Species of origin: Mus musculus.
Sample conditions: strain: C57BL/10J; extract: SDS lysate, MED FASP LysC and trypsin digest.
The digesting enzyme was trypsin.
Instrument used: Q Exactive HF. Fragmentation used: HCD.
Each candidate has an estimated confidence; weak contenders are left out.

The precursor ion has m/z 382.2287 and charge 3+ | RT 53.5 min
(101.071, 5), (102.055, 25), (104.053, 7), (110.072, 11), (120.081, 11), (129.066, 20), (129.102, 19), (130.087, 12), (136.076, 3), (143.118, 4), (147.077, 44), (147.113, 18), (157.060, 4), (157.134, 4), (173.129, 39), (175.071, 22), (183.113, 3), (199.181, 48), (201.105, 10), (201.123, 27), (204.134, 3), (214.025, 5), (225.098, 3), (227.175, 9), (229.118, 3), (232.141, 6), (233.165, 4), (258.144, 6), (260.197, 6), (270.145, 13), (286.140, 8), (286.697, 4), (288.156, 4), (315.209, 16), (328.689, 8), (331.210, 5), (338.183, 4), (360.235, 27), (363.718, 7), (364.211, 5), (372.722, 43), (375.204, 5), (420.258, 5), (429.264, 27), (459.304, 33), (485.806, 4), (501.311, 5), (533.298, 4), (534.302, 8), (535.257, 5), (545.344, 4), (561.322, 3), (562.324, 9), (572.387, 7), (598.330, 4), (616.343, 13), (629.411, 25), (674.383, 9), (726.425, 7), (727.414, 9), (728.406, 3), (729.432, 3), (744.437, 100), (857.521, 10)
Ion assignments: 147.113 y1 +K, 360.235 y3 +GR, 459.304 y4 +V, 572.387 y5 +L, 286.697 y5^2+, 629.411 y6 +G, 315.209 y6^2+, 744.437 y7 +N(deam), 372.722 y7^2+, 857.521 y8 +I, 429.264 y8^2+, 485.806 y9^2+ +L, 175.071 b2 +SS, 288.156 b3 +L, 129.102 y1-H2O, 130.087 y1-NH3, 727.414 y7-NH3, 364.211 y7-NH3^2+, 157.060 b2-H2O, 270.145 b3-H2O, 147.077 a2, 173.129 internal SL-CO, 183.113 internal SL-H2O, 199.181 internal LI-CO, 201.123 internal SL, 227.175 internal LI, 229.118 internal IN(deam), 286.140 internal IN(deam)G
Potential peptides:
- SSLIN(deam)GLVGRK, probability 0.99
Precursor error: +2.7 ppm
Matched intensity: 70%
From protein: Guanine nucleotide-binding protein-like 1 (Gnl1, P36916)
Position in protein: 374-384
Organism: Mus musculus
Neutral mass: 1143.664 Da
Residues whose order the peaks leave open: G9-R10